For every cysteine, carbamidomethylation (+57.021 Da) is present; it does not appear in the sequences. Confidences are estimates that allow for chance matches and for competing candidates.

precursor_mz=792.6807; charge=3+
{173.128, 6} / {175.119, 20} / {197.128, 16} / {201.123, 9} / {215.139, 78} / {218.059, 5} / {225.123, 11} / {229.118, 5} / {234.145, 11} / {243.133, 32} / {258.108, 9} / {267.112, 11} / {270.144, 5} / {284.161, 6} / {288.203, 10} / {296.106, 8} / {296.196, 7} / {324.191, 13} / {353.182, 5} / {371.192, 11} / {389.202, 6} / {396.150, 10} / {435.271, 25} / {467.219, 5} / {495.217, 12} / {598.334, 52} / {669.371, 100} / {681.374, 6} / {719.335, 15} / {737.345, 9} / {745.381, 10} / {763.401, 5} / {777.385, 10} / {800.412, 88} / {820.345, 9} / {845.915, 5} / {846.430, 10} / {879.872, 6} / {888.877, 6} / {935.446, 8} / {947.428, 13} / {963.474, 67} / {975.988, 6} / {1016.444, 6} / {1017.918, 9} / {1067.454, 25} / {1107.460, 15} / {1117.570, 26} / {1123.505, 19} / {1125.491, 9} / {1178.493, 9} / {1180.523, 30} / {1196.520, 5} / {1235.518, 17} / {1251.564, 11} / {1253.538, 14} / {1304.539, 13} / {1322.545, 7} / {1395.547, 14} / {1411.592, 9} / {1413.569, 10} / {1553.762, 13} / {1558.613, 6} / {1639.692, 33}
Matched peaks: 175.119 y1 +R | 288.203 y2 +I | 435.271 y3 +F | 598.334 y4 +Y | 669.371 y5 +A | 800.412 y6 +M | 963.474 y7 +Y | 1123.505 y8 +C | 1180.523 y9 +G | 1251.564 y10 +A | 1411.592 y11 +C | 1639.692 y13 +PM | 820.345 y13++ | 888.877 y14++ +H | 1017.918 y16++ +EE | 1067.454 y17++ +V | 243.133 b2 +EL | 737.345 b6 | 1253.538 b11 | 1413.569 b12 +C | 225.123 b2-H2O | 324.191 b3-H2O | 719.335 b6-H2O | 947.428 b8-H2O | 1107.460 b9-H2O | 1178.493 b10-H2O | 1235.518 b11-H2O | 1395.547 b12-H2O | 1558.613 b13-H2O | 215.139 a2 | 218.059 internal GC | 229.118 internal VE | 396.150 internal EEH | 495.217 internal VEEH
Rank 1: ELVEEHPMCAGCYMAYFIR (99%)
PTMs: only the fixed ones
Formula: C104H154N26O30S4
Share of listed intensity explained: 75%
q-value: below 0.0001
Precursor neutral mass: 2375.020 Da
Residues the ladder does not order: E1-L2, P7-M8
Probable second peptide in the scan: ISSTLSSTGTPSVFLHPAEALHGDMGLLDSK (4+, m/z 792.90): 201.123 b2 | 234.145 y2 | 389.202 b4 | 763.401 y7 | 935.446 y9 | 1553.762 y15

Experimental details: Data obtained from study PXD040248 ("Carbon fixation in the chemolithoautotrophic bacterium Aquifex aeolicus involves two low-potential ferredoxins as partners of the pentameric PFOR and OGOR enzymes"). Taxon: Aquifex aeolicus. Sample details: strain: VF5; material: cells; medium: SME mineral medium with thiosulfate under H2/CO2; time: late exponential phase; extract: total protein extract (5% SDS), S-Trap digestion. Enzyme: trypsin. MS2 spectra: HCD, acquired on Q Exactive.